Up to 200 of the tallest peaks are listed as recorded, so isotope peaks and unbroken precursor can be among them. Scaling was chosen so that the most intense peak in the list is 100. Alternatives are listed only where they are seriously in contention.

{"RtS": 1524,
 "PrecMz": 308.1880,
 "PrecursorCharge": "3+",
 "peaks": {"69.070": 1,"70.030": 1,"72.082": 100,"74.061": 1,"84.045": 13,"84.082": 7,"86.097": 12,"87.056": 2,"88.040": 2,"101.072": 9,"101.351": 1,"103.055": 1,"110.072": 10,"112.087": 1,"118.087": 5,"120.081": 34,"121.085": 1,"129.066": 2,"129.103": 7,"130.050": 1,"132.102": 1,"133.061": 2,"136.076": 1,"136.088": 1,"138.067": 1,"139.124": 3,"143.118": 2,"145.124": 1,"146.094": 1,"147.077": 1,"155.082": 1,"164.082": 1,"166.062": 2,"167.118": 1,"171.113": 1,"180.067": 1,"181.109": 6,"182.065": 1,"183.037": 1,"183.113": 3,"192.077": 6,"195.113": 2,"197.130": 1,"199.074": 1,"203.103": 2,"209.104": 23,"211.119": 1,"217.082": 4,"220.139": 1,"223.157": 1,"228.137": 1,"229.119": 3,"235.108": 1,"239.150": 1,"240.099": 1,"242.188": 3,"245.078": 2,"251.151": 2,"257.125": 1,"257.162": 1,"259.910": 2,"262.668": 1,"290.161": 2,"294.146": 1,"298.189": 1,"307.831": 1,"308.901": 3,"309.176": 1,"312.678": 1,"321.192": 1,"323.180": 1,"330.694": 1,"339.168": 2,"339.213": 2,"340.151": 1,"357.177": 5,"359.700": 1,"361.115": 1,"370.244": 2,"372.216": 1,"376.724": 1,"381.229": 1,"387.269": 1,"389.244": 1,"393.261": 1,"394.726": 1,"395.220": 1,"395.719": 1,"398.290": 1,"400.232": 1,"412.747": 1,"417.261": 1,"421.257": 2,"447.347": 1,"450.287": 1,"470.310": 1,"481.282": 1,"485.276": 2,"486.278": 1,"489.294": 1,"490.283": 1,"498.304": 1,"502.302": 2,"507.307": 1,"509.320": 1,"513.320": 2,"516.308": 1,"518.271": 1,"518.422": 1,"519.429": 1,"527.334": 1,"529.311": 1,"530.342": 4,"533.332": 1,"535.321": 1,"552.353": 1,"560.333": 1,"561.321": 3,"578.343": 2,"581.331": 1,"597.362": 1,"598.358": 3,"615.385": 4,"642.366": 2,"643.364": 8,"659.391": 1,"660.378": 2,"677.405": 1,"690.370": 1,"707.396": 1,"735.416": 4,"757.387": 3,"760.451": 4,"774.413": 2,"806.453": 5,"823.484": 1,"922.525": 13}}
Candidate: VAHLKQQV - probable
Modifications: none
Calculated monoisotopic mass: 921.5396 Da
Precursor error: +2.8 ppm
From protein: Ubiquitin-like protein ISG15 (ISG15, P05161)
Protein positions: 104-111
Stretches of unproven order: K5-Q6
Fragment assignments: immonium V 72.08; immonium Q-NH3 84.05; immonium K-NH3 84.08; immonium L/I 86.10; immonium Q 101.07; immonium H 110.07; y1 118.09; a2 143.12; b2 171.11; AH-CO internal 181.11; AH internal 209.10; HL-CO internal 223.16; y2-H2O 228.14; y2-NH3 229.12; LK internal 242.19; HL internal 251.15; QQ internal 257.13; KQ internal 257.16; b3-H2O 290.16; b6-NH3++ 330.69; b6++ 339.21; y3-NH3 357.18; LKQ internal 370.24; y6++ 376.72; a4 393.26; b7-NH3++ 394.73; b4 421.26; AHLK internal 450.29; y4-NH3 485.28; y4-NH3 M+1 486.28; LKQQ internal 498.30; y4 502.30; HLKQ internal 507.31; y5-NH3 598.36; y5 615.39; b6-NH3 660.38; b6 677.41; y6-NH3 735.42; y7-NH3 806.45; y7 823.48

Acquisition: The specimen is from Homo sapiens. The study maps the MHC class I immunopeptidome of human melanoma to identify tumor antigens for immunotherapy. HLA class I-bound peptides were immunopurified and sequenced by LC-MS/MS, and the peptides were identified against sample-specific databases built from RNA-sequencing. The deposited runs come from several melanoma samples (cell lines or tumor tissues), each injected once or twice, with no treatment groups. Recorded for this sample: extract: MHC class I immunoprecipitated peptides. No protease was added before measurement. The spectra were recorded on orbitrap.